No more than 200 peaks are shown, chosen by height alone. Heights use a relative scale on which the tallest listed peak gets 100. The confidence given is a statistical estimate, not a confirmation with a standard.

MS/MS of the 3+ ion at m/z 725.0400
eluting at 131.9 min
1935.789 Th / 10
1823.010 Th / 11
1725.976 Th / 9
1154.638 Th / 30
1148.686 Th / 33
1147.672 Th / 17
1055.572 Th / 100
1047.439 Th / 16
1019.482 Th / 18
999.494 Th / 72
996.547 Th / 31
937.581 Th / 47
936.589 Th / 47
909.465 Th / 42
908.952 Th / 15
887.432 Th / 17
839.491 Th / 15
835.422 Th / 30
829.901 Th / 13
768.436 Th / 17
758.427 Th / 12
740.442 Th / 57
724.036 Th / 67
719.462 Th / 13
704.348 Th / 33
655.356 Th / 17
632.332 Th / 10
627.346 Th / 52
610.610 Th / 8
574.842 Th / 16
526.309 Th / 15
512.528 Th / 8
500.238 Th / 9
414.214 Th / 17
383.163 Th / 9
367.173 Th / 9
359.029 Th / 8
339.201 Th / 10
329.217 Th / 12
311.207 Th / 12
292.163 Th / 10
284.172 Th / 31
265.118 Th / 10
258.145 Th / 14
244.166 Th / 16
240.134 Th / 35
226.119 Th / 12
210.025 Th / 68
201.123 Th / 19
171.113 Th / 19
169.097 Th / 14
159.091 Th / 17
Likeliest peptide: IGSVFSGQNEVSEVLTEIHK, probability 99%
Calculated mass: 2172.1063 Da
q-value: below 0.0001
Protein match: Probable mitochondrial import inner membrane translocase subunit tin-44 (tin-44, O02161)
Residues: 258-277
Taxon: Caenorhabditis elegans
Measured neutral mass: 2172.098 Da
Labelled peaks: 171.113 b2 | 240.134 b3-H2O | 258.145 b3 | 284.172 y2 | 339.201 b4-H2O | 627.346 y5 | 835.422 y15²⁺ | 839.491 y7 | 908.952 y16²⁺ | 1019.482 b10 | 1055.572 y9 | 1154.638 y10

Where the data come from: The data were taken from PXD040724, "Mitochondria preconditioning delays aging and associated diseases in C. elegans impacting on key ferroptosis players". The sample material stems from Caenorhabditis elegans. Sample conditions: material: whole worms; extract: tryptic digest of worm lysate. Proteolysis: trypsin. Acquired on Q Exactive.